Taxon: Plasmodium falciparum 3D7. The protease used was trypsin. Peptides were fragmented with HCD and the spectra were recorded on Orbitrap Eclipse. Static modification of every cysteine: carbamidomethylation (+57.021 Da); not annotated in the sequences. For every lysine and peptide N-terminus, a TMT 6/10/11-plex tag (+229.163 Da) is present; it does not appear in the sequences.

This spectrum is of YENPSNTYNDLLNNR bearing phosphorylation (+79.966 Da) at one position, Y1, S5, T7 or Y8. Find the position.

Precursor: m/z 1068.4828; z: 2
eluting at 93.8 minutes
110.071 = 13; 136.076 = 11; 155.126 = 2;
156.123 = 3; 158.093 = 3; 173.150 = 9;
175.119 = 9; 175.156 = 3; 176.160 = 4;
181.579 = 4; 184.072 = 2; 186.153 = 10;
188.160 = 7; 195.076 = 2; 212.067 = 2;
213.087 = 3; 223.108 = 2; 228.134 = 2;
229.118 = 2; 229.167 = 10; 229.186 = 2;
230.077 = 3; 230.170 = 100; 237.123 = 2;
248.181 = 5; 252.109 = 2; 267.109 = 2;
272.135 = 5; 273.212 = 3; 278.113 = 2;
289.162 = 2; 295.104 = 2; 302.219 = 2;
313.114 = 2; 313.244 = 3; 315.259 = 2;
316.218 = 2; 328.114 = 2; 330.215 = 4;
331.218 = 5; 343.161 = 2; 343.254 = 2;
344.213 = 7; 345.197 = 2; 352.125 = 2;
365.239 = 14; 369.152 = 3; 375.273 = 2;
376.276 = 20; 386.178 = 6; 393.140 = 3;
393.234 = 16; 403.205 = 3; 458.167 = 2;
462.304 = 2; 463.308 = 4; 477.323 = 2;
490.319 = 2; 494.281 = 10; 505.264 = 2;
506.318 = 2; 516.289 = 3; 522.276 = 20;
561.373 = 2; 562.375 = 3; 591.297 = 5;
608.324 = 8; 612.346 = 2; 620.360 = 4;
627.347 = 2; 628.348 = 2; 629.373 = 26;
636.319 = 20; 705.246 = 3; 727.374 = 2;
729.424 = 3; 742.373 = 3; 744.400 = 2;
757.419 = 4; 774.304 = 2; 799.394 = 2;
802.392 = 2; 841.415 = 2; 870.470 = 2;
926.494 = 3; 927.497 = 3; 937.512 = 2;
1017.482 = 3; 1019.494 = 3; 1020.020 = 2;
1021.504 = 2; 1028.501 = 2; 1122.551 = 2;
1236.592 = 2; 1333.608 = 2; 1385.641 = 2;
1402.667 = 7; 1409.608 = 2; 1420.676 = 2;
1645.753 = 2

A fit to y9 at 1122.551 and y10 at 1236.592 is obtained with S5 and not with T7. For y8 at 1021.504, y9 at 1122.551 and y10 at 1236.592, S5 gives a match and placement on Y8 gives none. Looking at b1 at 393.234, b2 at 522.276 and b3 at 636.319, the match is with S5, not with Y1. The site is S5, that is, YENPS[+79.9663]NTYNDLLNNR.

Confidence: confident
Fragment ions: {"136.076": "imm. Y", "158.093": "y1-NH3", "175.119": "y1", "230.170": "whole tag", "272.135": "y2-NH3", "289.162": "y2", "343.161": "internal NDL", "365.239": "a1", "386.178": "y3-NH3", "393.140": "internal YND", "393.234": "b1", "403.205": "y3", "494.281": "a2", "516.289": "y4", "522.276": "b2", "608.324": "a3", "612.346": "y5-NH3", "629.373": "y5", "636.319": "b3", "727.374": "y6-NH3", "744.400": "y6", "802.392": "b5-H3PO4", "841.415": "y7-NH3", "1017.482": "b7-H3PO4", "1019.494": "p-H3PO4(2+)", "1021.504": "y8", "1122.551": "y9", "1236.592": "y10", "1402.667": "y12-H3PO4", "1409.608": "b10-H3PO4", "1645.753": "y14-H3PO4"}